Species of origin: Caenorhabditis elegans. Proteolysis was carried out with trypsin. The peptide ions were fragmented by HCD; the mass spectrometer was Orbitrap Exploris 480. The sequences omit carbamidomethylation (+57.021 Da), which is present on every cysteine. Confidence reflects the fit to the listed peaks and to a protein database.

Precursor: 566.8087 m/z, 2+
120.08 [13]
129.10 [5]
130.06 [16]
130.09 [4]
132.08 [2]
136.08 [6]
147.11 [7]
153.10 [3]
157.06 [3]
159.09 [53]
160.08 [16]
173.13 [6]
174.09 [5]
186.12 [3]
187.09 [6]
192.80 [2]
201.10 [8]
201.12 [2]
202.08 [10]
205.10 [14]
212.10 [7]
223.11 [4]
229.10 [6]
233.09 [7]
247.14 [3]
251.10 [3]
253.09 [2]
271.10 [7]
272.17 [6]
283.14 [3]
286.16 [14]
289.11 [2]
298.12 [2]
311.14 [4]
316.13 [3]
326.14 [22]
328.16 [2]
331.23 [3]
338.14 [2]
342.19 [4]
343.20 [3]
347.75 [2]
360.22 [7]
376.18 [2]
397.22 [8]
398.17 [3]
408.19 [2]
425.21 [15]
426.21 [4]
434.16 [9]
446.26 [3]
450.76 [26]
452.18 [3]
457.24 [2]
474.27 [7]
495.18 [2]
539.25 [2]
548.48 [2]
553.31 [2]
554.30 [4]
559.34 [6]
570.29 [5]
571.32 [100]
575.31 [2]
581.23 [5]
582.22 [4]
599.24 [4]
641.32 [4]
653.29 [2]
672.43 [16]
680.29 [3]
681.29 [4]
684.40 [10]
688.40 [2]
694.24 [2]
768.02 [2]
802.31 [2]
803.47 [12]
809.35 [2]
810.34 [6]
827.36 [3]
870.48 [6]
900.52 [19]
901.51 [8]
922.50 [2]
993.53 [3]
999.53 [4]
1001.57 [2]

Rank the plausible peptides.
MTPMLLDALK [99%]

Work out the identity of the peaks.
y1 = 147.11 | y3 = 331.23 | y4 = 446.26 | y5 = 559.34 | y6 = 672.43 | y7 = 803.47 | y8 = 900.52 | y8(2+) = 450.76 | y9 = 1001.57 | b2 = 233.09 | y1-H2O = 129.10 | y1-NH3 = 130.09 | a2 = 205.10

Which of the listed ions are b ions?
b2.

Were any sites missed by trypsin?
No missed sites.